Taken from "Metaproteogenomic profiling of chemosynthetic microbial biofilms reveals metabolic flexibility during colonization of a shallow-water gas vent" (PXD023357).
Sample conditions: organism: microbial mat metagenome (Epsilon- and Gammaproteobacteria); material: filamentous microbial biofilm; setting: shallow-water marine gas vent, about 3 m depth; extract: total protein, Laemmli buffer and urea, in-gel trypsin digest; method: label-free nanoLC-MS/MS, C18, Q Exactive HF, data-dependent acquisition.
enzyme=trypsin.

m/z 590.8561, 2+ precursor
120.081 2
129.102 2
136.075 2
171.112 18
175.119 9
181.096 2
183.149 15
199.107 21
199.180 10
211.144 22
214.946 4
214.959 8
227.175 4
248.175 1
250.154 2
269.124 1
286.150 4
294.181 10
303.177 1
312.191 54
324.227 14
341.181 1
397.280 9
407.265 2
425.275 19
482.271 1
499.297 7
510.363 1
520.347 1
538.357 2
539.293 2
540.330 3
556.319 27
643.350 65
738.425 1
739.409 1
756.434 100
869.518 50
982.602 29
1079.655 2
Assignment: TPLIISGPVQR (confidence 0.99)
Precursor mass error: +0.1 ppm; Share of listed intensity explained: 96%; Measured neutral mass: 1179.698 Da; Stretches of unproven order: P8-V9
Matched peaks: 756.434 = y7, 643.350 = y6, 312.191 = b3, 869.518 = y8, 982.602 = y9, 556.319 = y5, 211.144 = int PL, 199.107 = b2, 425.275 = b4, 171.112 = a2, 183.149 = int PL-CO, 324.227 = int PLI, 294.181 = b3-H2O, 199.180 = int LI-CO, 397.280 = a4, 175.119 = y1, 499.297 = y4, 227.175 = int LI, 286.150 = y2-NH3, 540.330 = y10++, 1079.655 = y10, 181.096 = b2-H2O, 539.293 = y5-NH3, 407.265 = b4-H2O, 538.357 = b5, 520.347 = b5-H2O, 739.409 = y7-NH3, 482.271 = y4-NH3, 341.181 = int SGPV, 303.177 = y2, 510.363 = a5, 738.425 = y7-H2O